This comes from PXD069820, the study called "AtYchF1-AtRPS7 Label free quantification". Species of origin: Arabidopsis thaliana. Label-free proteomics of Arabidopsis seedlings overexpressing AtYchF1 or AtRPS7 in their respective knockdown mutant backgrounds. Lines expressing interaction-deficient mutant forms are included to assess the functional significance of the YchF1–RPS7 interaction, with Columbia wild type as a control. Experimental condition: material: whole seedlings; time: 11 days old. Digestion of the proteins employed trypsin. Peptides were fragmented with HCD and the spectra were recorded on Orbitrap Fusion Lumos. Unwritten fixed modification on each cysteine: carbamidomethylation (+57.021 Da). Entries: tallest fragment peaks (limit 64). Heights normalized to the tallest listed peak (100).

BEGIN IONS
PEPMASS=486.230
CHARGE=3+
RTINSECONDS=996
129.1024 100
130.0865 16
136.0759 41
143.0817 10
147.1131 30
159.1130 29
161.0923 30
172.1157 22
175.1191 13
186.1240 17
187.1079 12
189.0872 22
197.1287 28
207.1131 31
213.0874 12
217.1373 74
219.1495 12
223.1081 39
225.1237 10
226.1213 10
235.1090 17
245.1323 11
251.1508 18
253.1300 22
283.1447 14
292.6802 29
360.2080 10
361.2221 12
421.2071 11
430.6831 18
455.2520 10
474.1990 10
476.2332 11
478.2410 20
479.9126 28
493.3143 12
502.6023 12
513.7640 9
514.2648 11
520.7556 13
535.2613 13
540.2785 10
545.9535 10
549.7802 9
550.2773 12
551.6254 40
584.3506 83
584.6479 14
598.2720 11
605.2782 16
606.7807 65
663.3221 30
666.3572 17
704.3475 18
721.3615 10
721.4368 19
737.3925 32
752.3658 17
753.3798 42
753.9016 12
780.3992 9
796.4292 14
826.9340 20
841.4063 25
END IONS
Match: MLGDAQHVEEAEK
Conf.: secure
Alternatives: nothing close
Mods: none | Share of listed intensity explained: 31% | Cleavages seen: 8 of 12 | Stretches of unproven order: G3-D4, A5-Q6, E10-E12
Peak identities:
mz,ion
147.1131,y1
476.2332,y4
605.2782,y5
704.3475,y6
841.4063,y7
421.2071,y7++
520.7556,y9++
606.7807,y11++
663.3221,y12++
245.1323,b2
129.1024,y1-H2O
130.0865,y1-NH3
598.2720,b6-H2O
217.1373,a2